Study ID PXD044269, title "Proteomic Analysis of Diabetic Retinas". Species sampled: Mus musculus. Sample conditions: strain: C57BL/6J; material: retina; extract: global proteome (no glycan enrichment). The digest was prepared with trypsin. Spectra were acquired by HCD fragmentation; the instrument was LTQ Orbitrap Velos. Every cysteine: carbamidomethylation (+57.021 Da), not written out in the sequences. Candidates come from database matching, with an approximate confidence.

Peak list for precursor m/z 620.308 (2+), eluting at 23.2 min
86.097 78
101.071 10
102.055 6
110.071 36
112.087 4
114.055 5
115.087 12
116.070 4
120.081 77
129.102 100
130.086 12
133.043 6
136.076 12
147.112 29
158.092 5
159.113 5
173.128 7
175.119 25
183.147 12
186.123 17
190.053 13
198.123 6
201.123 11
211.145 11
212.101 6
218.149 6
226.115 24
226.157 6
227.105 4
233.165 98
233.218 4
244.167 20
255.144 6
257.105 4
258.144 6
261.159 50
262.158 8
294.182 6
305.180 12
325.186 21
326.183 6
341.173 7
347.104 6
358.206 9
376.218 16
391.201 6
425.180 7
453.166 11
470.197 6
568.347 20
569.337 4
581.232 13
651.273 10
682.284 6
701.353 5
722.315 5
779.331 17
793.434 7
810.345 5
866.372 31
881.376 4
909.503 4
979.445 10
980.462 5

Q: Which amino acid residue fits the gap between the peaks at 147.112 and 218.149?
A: The peaks are 71.037 apart, matching alanine (A) with residue mass 71.037.

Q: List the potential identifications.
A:
  LFISGACDASAK, probability 99%

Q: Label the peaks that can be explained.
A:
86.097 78 L/I immonium
101.071 10 n/a
102.055 6 n/a
110.071 36 n/a
112.087 4 n/a
114.055 5 n/a
115.087 12 n/a
116.070 4 n/a
120.081 77 F immonium
129.102 100 y1-H2O+
130.086 12 y1-NH3+
133.043 6 C(cam) immonium
136.076 12 n/a
147.112 29 y1+
158.092 5 n/a
159.113 5 n/a
173.128 7 n/a
175.119 25 n/a
183.147 12 n/a
186.123 17 n/a
190.053 13 n/a
198.123 6 n/a
201.123 11 y2-NH3+
211.145 11 n/a
212.101 6 n/a
218.149 6 y2+
226.115 24 n/a
226.157 6 n/a
227.105 4 n/a
233.165 98 a2+
233.218 4 n/a
244.167 20 n/a
255.144 6 n/a
257.105 4 n/a
258.144 6 internal ISG
261.159 50 b2+
262.158 8 n/a
294.182 6 n/a
305.180 12 y3+
325.186 21 n/a
326.183 6 n/a
341.173 7 n/a
347.104 6 n/a
358.206 9 y4-H2O+
376.218 16 y4+
391.201 6 n/a
425.180 7 n/a
453.166 11 n/a
470.197 6 n/a
568.347 20 n/a
569.337 4 n/a
581.232 13 n/a
651.273 10 y6+
682.284 6 n/a
701.353 5 n/a
722.315 5 y7+
779.331 17 y8+
793.434 7 n/a
810.345 5 n/a
866.372 31 y9+
881.376 4 n/a
909.503 4 n/a
979.445 10 y10+
980.462 5 n/a

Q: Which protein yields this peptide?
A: Guanine nucleotide-binding protein G(I)/G(S)/G(T) subunit beta-3 (Gnb3, Q61011), residues 198 to 209.

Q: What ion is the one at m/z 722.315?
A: The signal at m/z 722.315 corresponds to y7+, namely the last 7 residues (ACDASAK), charge 1+.